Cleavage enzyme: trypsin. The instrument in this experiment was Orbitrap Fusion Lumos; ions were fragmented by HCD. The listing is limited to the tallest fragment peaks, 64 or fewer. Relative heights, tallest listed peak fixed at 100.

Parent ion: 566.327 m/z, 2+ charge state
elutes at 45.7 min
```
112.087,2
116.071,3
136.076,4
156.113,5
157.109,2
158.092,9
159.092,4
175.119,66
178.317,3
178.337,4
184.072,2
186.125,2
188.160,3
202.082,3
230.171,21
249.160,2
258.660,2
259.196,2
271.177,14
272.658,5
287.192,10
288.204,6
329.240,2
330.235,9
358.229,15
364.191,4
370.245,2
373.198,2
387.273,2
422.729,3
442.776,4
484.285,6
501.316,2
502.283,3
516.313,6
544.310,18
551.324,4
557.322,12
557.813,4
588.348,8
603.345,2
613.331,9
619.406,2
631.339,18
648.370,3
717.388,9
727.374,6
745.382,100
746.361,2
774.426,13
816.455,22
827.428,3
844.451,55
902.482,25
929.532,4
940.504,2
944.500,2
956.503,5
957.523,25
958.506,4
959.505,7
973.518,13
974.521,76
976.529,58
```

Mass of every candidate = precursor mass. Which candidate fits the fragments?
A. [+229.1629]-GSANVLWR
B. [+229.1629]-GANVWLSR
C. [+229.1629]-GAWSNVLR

The answer is C. Matches among the b and y ions: 3 for A, 5 for B and 12 for C.

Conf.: near certain, 99%
Assignments: y1 175.119, y2 288.204, y3 387.273, y4 501.316, y5 588.348, y6 774.426, b1 287.192, b2 358.229, b3 544.310, b4 631.339, b5 745.382, b6 844.451, y1-H2O 157.109, y1-NH3 158.092, y2-NH3 271.177, y3-NH3 370.245, y4-NH3 484.285, b4-H2O 613.331, b5-H2O 727.374, b6-NH3 827.428, b7-NH3 940.504, a1 259.196, a2 330.235, a3 516.313, a4 603.345, a5 717.388, a6 816.455, prec-H2O++ 557.322, prec-NH3++ 557.813, internal-SN-H2O 184.072, internal-SN 202.082, immonium R-NH3 112.087, immonium W 159.092, tag ion 230.171